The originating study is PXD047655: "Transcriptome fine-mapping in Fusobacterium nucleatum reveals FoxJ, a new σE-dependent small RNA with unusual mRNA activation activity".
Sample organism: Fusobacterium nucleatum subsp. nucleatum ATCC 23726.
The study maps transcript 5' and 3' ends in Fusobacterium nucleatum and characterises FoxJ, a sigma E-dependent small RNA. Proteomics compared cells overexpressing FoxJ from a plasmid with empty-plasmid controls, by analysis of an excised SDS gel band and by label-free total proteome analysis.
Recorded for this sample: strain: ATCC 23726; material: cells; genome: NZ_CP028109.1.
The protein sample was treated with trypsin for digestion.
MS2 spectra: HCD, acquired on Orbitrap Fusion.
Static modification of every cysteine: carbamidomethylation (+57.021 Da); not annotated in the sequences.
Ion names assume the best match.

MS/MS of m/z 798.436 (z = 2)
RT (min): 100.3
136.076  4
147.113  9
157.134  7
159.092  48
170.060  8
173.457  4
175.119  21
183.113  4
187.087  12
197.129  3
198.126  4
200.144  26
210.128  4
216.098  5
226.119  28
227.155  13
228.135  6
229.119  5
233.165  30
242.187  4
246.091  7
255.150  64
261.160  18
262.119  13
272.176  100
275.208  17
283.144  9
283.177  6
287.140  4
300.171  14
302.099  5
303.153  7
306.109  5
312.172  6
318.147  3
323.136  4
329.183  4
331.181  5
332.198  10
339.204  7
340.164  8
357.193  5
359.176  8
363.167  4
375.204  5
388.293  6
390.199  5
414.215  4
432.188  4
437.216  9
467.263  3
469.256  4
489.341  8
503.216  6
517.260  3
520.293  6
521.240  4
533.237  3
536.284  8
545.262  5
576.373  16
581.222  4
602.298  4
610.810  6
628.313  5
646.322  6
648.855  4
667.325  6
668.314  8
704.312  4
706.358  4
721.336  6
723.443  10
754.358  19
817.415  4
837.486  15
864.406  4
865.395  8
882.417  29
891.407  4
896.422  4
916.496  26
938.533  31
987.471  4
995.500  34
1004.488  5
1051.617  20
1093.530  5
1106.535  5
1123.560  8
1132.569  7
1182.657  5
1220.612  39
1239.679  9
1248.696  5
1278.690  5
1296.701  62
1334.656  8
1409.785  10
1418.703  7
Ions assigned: 147.113 y1 +K | 275.208 y2 +K | 388.293 y3 +I | 489.341 y4 +T | 576.373 y5 +S | 723.443 y6 +F | 837.486 y7 +N | 938.533 y8 +T | 1051.617 y9 +L | 1182.657 y10 +M | 1239.679 y11 +G | 1296.701 y12 +G | 648.855 y12(2+) | 1409.785 y13 +L | 300.171 b2 +WL | 357.193 b3 +G | 414.215 b4 +G | 1278.690 y12-18 | 272.176 a2 | 228.135 int. LGG | 246.091 int. GGM | 329.183 int. LTN | 359.176 int. LGGM | 363.167 int. TNF | 159.092 imm. W
Suggested sequence: WLGGMLTNFSTIKK, probability 0.99
PTMs: none
Molecular formula: C74H118N18O19S
Calculated monoisotopic mass: 1594.8541 Da
Measured neutral mass: 1594.857 Da
Residues the ladder does not order: none
Probably mixed in: IFNPQIQSMVFDR/2 at m/z 797.91, with 175.119 y1 | 261.160 b2 | 375.204 b3 | 437.216 y3 | 536.284 y4 | 667.325 y5 | 754.358 y6 | 882.417 y7 | 995.500 y8 | 1123.560 y9 | 1220.612 y10 | 1334.656 y11